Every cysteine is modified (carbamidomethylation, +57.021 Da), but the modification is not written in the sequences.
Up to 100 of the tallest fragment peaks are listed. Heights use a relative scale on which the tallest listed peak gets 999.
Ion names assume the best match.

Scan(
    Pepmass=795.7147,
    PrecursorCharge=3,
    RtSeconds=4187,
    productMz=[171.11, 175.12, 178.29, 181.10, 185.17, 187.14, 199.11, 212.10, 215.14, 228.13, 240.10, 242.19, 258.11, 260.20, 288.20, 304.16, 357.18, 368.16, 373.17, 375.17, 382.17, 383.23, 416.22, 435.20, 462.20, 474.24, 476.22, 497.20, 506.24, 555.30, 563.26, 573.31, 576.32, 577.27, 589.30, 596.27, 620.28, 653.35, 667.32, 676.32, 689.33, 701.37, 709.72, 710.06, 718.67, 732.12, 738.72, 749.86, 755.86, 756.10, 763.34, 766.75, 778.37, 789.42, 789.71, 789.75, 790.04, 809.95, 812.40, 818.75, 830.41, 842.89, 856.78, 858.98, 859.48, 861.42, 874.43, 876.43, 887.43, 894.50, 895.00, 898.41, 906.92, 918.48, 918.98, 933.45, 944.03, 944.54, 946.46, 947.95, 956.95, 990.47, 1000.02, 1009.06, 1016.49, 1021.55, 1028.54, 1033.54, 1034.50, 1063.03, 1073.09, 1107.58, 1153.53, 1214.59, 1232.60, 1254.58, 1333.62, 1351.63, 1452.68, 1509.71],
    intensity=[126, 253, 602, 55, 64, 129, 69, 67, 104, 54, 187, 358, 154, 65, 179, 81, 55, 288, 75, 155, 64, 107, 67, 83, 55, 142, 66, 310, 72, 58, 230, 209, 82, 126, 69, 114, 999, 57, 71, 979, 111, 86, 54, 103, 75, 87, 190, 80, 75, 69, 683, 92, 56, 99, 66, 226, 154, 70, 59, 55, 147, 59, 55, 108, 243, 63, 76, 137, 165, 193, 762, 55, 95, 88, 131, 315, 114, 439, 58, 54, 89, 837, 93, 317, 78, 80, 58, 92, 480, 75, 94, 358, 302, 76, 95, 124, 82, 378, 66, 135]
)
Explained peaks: y6 620.28, y13 2+ 676.32, y10 990.47, y7 763.34, b9 1034.50, y13 1351.63, y9 933.45, y11 1153.53, y1 175.12, y5 563.26, b5 573.31, internal-QE-H2O 240.10, b8 887.43, b3 375.17, p-NH3 3+ 790.04, internal-QE 258.11, b7 830.41, b4 474.24, y8 876.43, b14 1509.71, a2 187.14, internal-GL 171.11, y11 2+ 577.27, y12 1254.58, b2 215.14, b11 1232.60, y17 2+ 906.92, b6 701.37, y3 435.20, y13-H2O 1333.62, y2 304.16, y14 2+ 749.86, b9-H2O 1016.49, b11-H2O 1214.59, y7-H2O 2+ 373.17, y4 506.24, y13-H2O 2+ 667.32, internal-PT 199.11, internal-PTYGGL 589.30, internal-PTYGG 476.22, b13 1452.68, p-H2O 3+ 789.71, y7 2+ 382.17, y16 2+ 842.89, b7-H2O 812.40, b5-H2O 555.30, y15 2+ 778.37, internal-PT-H2O 181.10, internal-QEGF 462.20, internal-VQE 357.18, y18-NH3 2+ 947.95, internal-VQ 228.13
Proposed peptide: TLCVVQEGFPTYGGLE(+14.02)GGAMER (high, 90%)
Mods: methylation on E16
Molecular formula: C103H161N27O34S2
Mass error: +3.4 ppm
Bonds covered: 20 of 21
Protein's organism: Escherichia coli
Order not fixed by the main ion series: T1-L2

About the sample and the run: Sampled organism(s): Escherichia coli. Sample details: fraction: peptide SEC fraction 7. Digest: trypsin. Acquired on Orbitrap Fusion Lumos with HCD.